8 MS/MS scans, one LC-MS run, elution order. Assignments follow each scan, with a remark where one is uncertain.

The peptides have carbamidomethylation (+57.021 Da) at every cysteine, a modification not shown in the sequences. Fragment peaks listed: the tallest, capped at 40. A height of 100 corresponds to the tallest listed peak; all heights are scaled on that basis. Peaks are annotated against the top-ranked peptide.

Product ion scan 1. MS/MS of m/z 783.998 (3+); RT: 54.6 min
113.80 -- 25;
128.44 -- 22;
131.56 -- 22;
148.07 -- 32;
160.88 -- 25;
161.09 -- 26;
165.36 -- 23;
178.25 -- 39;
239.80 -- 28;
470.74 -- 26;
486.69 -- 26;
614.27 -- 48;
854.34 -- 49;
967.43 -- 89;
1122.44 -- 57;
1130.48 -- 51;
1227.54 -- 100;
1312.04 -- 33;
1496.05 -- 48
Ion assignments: none
Interpretation: no peptide assigned

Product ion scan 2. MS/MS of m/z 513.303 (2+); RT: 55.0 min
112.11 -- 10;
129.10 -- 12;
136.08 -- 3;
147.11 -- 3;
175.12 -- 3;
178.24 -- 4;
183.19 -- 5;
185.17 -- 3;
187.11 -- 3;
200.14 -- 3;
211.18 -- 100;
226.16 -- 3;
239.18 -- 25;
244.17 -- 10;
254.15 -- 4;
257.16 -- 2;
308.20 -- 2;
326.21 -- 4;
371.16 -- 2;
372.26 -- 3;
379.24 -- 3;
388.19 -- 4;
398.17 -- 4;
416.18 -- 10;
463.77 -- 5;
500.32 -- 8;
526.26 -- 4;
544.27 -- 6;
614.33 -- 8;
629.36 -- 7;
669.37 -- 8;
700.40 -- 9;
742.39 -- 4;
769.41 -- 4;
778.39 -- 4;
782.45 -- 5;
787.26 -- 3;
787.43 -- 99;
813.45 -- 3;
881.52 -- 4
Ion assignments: y1 +K = 147.11, y2 +P = 244.17, y3 +K = 372.26, b2 +KP = 226.16, y1-18 = 129.10
Interpretation: KPTETPKPK (outside chance) / LVLGDGLNPK (outside chance)

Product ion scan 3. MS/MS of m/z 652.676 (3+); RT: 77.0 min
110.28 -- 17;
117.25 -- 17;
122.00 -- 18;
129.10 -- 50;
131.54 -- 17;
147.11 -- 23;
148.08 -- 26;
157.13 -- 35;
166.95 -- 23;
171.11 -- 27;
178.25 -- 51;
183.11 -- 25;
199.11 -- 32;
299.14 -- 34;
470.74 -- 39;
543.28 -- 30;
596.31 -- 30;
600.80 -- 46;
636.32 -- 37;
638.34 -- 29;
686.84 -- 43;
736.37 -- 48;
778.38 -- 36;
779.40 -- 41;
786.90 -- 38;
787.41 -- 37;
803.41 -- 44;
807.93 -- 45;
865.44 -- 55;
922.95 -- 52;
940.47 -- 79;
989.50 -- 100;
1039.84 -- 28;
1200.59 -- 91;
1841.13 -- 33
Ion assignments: none
Interpretation: no reliable match

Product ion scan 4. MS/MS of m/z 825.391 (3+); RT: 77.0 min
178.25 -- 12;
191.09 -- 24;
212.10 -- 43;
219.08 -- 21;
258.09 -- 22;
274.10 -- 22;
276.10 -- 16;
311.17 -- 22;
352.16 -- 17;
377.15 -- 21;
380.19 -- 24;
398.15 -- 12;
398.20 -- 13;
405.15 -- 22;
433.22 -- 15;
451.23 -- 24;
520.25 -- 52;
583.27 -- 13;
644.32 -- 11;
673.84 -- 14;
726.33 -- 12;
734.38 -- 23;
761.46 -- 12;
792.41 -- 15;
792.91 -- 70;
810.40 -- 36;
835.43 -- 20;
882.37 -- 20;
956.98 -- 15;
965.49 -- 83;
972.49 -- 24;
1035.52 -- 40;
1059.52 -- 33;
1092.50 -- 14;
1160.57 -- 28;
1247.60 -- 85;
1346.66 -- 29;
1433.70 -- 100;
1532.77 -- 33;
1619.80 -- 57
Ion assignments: none
Interpretation: no reliable match

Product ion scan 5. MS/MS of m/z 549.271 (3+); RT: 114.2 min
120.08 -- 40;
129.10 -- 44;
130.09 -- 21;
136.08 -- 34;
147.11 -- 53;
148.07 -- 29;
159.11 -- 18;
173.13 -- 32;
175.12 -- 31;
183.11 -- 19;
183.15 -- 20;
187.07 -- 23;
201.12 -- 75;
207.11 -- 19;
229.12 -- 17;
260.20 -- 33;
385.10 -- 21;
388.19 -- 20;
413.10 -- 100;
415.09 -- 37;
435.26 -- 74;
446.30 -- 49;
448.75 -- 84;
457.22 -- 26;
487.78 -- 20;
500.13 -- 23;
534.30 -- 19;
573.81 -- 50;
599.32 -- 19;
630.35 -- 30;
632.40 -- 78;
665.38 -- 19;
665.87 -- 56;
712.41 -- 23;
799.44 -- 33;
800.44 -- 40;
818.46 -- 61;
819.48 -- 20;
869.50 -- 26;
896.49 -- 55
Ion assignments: none
Interpretation: no reliable match

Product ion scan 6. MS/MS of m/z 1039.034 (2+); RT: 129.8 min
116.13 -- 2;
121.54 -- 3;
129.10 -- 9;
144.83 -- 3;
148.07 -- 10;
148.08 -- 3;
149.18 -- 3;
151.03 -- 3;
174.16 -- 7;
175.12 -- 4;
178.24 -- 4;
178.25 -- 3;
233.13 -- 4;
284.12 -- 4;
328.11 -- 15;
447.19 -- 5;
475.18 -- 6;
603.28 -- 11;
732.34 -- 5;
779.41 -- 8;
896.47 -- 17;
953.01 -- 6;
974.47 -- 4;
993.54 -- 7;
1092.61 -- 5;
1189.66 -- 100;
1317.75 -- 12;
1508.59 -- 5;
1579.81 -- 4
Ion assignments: y1 +R = 175.12, y6 = 779.41, y8 +TI = 993.54, y9 +V = 1092.61, y10 +P = 1189.66, y11 +K = 1317.75, y15(2+) = 896.47, y16(2+) +L = 953.01, internal PDD = 328.11, internal PDDF = 475.18, internal PDDFK = 603.28
Interpretation: GDLPDDFKPVTISEQFIR (probable)
Formula: C94H145N23O30
Bond coverage: 8 of 17

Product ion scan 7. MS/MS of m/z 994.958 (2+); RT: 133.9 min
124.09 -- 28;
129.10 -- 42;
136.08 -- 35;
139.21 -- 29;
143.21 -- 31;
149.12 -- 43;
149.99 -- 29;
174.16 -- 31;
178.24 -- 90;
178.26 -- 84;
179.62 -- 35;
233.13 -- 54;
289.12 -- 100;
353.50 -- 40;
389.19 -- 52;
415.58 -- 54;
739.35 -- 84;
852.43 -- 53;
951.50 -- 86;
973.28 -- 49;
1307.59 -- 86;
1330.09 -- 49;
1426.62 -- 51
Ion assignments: none
Interpretation: unknown

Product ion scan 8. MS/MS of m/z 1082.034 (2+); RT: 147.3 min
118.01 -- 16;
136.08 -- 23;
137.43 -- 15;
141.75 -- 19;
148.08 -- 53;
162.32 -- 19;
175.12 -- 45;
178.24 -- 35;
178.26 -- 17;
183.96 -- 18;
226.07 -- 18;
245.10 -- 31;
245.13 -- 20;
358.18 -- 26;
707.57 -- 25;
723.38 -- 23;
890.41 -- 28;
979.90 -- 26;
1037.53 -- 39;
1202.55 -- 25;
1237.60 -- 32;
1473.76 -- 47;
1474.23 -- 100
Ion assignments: none
Interpretation: unknown

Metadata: Sample organism: Caenorhabditis elegans. The sample: material: whole body; genotype: wild type; treatment: Escherichia coli OP50 (control); time: 12 h post L4 (young adult); medium: peptone-free medium plates. Digestion protease: trypsin. MS2 spectra: HCD, acquired on Orbitrap Fusion Lumos.